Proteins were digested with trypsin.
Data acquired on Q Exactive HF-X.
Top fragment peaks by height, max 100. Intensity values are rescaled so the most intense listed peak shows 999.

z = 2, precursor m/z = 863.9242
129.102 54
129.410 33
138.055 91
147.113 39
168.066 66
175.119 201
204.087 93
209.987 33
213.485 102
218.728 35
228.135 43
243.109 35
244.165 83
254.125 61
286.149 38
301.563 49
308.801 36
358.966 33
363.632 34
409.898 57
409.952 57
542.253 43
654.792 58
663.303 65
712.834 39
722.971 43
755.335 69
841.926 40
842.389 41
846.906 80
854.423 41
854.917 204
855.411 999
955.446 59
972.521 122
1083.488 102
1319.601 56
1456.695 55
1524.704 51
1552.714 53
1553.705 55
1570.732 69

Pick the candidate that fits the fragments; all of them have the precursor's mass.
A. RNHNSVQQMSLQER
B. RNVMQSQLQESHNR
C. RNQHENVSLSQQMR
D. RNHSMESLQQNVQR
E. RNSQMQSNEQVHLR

Best fit: D

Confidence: 99%
Peaks accounted for:
mz,ion
175.12,y1+
972.52,y8+
1456.70,y12+
1570.73,y13+
755.34,b6+
955.45,b8+
1083.49,b9+
542.25,b9++
663.30,b11++
712.83,b12++
1552.71,b13+
286.15,y2-NH3+
1553.71,y13-NH3+
254.13,b2-NH3+
654.79,b11-NH3++
854.92,precursor-H2O++
855.41,precursor-NH3++
228.14,int VQ
243.11,int QN